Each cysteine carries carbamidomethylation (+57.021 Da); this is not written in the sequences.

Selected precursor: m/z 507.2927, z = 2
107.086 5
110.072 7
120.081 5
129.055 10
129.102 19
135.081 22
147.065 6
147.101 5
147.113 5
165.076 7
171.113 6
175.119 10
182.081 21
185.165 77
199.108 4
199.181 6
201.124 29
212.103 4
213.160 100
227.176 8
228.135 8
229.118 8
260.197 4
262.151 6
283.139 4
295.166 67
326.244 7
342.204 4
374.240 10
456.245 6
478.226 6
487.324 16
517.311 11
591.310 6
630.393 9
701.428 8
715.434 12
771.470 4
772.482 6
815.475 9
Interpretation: TPNALASALR (fairly confident, 90%)
PTMs: none
Calculated mass: 1012.5665 Da
Source protein: Uncharacterized protein (CHLRE_01g022750v5, A0A2K3E663)
Protein positions: 557-566
Species: Chlamydomonas reinhardtii
Measured neutral mass: 1012.571 Da
Fragment ions:
y5 517.311
y1 175.119
y6 630.393
y8 815.475
y7 701.428
a2 171.113
b2 199.108

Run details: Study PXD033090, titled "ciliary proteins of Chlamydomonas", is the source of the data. organism=Chlamydomonas reinhardtii. Sample details: strain: 21gr (CC-1690, mt+); genotype: wild type; material: cilia. For digestion, trypsin was used. Data were collected with HCD fragmentation on Q Exactive HF.